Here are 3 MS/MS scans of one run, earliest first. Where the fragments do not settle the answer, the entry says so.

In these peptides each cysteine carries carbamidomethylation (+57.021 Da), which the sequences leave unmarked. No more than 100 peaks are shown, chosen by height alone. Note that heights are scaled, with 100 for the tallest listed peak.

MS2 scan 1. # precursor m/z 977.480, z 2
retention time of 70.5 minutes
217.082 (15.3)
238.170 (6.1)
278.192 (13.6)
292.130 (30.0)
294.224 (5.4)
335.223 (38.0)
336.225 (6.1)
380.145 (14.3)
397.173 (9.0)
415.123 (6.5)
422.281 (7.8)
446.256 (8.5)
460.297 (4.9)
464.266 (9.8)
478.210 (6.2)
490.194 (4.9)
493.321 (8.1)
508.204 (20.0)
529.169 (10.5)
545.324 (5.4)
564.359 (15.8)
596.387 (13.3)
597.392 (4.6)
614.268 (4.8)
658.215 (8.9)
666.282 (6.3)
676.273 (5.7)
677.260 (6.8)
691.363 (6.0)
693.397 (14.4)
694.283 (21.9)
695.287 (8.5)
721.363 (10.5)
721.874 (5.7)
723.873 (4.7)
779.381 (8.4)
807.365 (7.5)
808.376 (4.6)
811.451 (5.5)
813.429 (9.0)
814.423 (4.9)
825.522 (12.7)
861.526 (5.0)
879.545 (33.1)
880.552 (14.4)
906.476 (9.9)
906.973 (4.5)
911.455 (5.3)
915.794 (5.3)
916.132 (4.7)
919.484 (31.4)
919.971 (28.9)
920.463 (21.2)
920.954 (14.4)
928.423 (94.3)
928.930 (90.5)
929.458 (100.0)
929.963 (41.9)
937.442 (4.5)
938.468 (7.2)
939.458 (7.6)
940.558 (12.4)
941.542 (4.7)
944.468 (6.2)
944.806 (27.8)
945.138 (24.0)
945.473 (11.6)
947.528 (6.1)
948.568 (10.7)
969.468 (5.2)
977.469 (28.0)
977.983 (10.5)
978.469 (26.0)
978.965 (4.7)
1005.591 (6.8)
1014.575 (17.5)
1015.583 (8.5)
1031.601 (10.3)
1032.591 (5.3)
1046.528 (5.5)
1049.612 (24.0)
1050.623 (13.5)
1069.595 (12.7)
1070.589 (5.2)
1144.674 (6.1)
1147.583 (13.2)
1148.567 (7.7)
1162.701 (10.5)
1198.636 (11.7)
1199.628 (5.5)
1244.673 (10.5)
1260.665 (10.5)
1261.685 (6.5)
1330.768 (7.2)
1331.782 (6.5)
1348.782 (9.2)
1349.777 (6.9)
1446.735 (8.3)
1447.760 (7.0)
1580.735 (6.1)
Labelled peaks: [(238.170, "y2"), (335.223, "y3"), (464.266, "y4"), (596.387, "y5"), (879.545, "y8"), (1046.528, "y9"), (1147.583, "y10"), (1260.665, "y11"), (1446.735, "y12"), (723.873, "y12^2"), (217.082, "b2"), (380.145, "b3"), (508.204, "b4"), (694.283, "b5"), (807.365, "b6"), (446.256, "y4-H2O"), (861.526, "y8-H2O"), (948.568, "y9-H3PO4"), (1049.612, "y10-H3PO4"), (1162.701, "y11-H3PO4"), (1348.782, "y12-H3PO4"), (490.194, "b4-H2O"), (676.273, "b5-H2O"), (677.260, "b5-NH3"), (478.210, "int YQW"), (545.324, "int PSVK(+4)E"), (336.225, "y3+i"), (597.392, "y5+i"), (695.287, "b5+i"), (808.376, "b6+i"), (880.552, "y8+i"), (1050.623, "y10-H3PO4+i"), (1349.777, "y12-H3PO4+i")]
Peptide candidates:
* SEYQWITS(ph)PSVK(+4)EPSK(+4) (confidence 98%)
Calculated mass: 1952.9372 Da
Matched intensity: 28%
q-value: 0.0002
Protein match: Centrosomal protein of 78 kDa (CEP78, Q5JTW2)

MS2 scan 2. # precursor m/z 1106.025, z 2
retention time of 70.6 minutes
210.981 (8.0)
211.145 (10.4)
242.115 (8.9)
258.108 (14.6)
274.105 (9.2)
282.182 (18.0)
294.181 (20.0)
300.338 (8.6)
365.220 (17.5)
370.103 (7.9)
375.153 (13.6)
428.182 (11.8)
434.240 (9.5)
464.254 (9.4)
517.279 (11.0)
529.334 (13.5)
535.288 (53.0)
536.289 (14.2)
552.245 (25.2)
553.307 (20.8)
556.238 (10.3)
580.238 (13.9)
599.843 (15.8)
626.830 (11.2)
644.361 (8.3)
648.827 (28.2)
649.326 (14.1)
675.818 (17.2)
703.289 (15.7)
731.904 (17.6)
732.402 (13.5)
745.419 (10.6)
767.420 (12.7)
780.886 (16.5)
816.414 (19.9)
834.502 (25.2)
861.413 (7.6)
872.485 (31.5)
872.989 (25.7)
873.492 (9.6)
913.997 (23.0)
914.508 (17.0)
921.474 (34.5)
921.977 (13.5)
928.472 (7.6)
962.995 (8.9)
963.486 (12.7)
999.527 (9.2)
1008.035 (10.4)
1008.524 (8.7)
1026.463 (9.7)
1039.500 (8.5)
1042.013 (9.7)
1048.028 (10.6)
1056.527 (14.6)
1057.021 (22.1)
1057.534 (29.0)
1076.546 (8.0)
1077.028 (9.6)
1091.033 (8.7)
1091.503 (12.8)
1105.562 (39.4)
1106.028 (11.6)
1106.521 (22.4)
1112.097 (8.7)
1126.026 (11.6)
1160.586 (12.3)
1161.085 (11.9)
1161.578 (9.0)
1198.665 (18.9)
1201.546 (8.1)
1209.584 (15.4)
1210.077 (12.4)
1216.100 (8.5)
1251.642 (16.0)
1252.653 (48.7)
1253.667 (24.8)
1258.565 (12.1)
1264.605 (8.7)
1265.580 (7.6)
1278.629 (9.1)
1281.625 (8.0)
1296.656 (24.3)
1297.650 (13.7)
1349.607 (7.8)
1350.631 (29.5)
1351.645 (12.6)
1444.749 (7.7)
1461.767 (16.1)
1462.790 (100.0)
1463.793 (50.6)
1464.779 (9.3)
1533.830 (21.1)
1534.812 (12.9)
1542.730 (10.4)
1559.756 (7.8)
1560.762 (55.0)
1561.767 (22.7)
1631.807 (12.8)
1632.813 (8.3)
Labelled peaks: [(529.334, "y4"), (644.361, "y5"), (1350.631, "y11"), (675.818, "y11^2"), (1560.762, "y13"), (780.886, "y13^2"), (1631.807, "y14"), (816.414, "y14^2"), (921.474, "y16^2"), (370.103, "b3"), (580.238, "b5"), (861.413, "b8"), (928.472, "y8-H3PO4"), (1056.527, "y9-H3PO4"), (1252.653, "y11-H3PO4"), (626.830, "y11-H3PO4^2"), (1462.790, "y13-H3PO4"), (731.904, "y13-H3PO4^2"), (1533.830, "y14-H3PO4"), (767.420, "y14-H3PO4^2"), (872.485, "y16-H3PO4^2"), (962.995, "y17-H3PO4^2"), (552.245, "a5"), (1106.028, "p^2"), (211.145, "int PL"), (282.182, "int PLA"), (732.402, "y13-H3PO4^2+i"), (872.989, "y16-H3PO4^2+i"), (873.492, "y16-H3PO4^2+2i"), (921.977, "y16^2+i"), (1106.521, "p^2+i"), (1351.645, "y11+i"), (1463.793, "y13-H3PO4+i"), (1561.767, "y13+i"), (1632.813, "y14+i")]
Peptide candidates:
* TST(ph)PLAPLPVQSQS(ph)DTK(+4)DR(+6) (confidence 55%)
* TST(ph)PLAPLPVQS(ph)QSDTK(+4)DR(+6) (confidence 25%)
* T(ph)STPLAPLPVQSQS(ph)DTK(+4)DR(+6) (confidence 5%)
Same sequence; the site is what is uncertain.
Protein match: [F-actin]-monooxygenase MICAL3 (MICAL3, Q7RTP6)

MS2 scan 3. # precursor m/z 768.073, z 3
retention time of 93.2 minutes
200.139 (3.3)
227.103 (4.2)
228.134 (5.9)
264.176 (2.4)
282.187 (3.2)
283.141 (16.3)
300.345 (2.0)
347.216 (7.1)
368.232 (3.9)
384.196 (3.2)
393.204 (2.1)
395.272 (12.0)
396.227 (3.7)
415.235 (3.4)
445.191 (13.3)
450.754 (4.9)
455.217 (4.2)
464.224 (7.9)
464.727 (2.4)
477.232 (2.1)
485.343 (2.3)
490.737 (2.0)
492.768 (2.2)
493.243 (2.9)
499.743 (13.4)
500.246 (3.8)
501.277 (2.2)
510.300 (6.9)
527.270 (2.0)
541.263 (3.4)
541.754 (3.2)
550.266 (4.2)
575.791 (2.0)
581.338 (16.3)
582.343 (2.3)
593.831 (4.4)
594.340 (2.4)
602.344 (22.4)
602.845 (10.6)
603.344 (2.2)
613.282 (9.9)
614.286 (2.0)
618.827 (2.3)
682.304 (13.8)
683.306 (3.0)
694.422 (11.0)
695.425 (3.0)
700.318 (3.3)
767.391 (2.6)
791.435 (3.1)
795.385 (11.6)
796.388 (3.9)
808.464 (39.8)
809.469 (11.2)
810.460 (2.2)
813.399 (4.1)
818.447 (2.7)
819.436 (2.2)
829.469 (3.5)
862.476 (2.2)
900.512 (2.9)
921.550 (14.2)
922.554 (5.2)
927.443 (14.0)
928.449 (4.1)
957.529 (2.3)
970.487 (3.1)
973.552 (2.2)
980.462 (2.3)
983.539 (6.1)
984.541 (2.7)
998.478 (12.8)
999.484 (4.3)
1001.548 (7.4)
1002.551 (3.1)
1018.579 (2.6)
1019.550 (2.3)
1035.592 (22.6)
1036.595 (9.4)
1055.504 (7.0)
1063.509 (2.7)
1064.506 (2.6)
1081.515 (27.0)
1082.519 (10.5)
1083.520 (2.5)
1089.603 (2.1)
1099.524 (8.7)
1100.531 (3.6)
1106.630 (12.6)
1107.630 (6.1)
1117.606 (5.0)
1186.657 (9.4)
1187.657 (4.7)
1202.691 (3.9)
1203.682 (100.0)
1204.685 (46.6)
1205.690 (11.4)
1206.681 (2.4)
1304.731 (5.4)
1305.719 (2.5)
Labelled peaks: [(282.187, "y2"), (395.272, "y3"), (510.300, "y4"), (581.338, "y5"), (694.422, "y6"), (808.464, "y7"), (921.550, "y8"), (1035.592, "y9"), (1106.630, "y10"), (1203.682, "y11"), (602.344, "y11^2"), (1304.731, "y12"), (264.176, "b2"), (445.191, "b3"), (613.282, "b5"), (700.318, "b6"), (813.399, "b7"), (927.443, "b8"), (464.224, "b8^2"), (998.478, "b9"), (499.743, "b9^2"), (1099.524, "b10"), (550.266, "b10^2"), (791.435, "y7-NH3"), (1089.603, "y10-NH3"), (1186.657, "y11-NH3"), (593.831, "y11-NH3^2"), (347.216, "b3-H3PO4"), (682.304, "b6-H2O"), (795.385, "b7-H2O"), (829.469, "b8-H3PO4"), (415.235, "b8-H3PO4^2"), (455.217, "b8-H2O^2"), (980.462, "b9-H2O"), (450.754, "b9-H3PO4^2"), (490.737, "b9-H2O^2"), (1001.548, "b10-H3PO4"), (1081.515, "b10-H2O"), (501.277, "b10-H3PO4^2"), (541.263, "b10-H2O^2"), (541.754, "b10-NH3^2"), (970.487, "a9"), (200.139, "int IN-CO"), (228.134, "int IN"), (283.141, "int PAN"), (396.227, "int PANI"), (464.727, "b8^2+i"), (500.246, "b9^2+i"), (582.343, "y5+i"), (602.845, "y11^2+i"), (603.344, "y11^2+2i"), (614.286, "b5+i"), (683.306, "b6-H2O+i"), (695.425, "y6+i"), (796.388, "b7-H2O+i"), (809.469, "y7+i"), (922.554, "y8+i"), (928.449, "b8+i"), (999.484, "b9+i"), (1002.551, "b10-H3PO4+i"), (1036.595, "y9+i"), (1082.519, "b10-H2O+i"), (1083.520, "b10-H2O+2i"), (1100.531, "b10+i"), (1107.630, "y10+i"), (1187.657, "y11-NH3+i"), (1204.685, "y11+i"), (1205.690, "y11+2i")]
Peptide candidates:
* TR(+6)T(ph)PASINATPANINLADLTR(+6) (confidence 99%)
Calculated mass: 2301.1881 Da
Matched intensity: 88%
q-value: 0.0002
Protein match: Transcription elongation factor SPT6 (SUPT6H, Q7KZ85)

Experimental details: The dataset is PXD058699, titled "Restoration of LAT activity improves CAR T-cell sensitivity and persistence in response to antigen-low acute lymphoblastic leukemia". Sample source (organism): Homo sapiens. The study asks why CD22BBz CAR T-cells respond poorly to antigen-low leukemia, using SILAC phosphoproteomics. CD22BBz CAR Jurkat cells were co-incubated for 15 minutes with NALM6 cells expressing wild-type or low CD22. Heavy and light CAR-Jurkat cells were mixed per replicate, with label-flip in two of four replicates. The sample: strain: Jurkat (CD22BBz CAR clone) co-incubated with NALM6; material: cells; time: 15 min co-incubation; extract: phosphopeptides (TiO2 and Fe-NTA enrichment); fraction: high pH fraction 11. Digestion of the proteins employed trypsin. Precursors were fragmented using HCD; instrument: Q Exactive HF-X.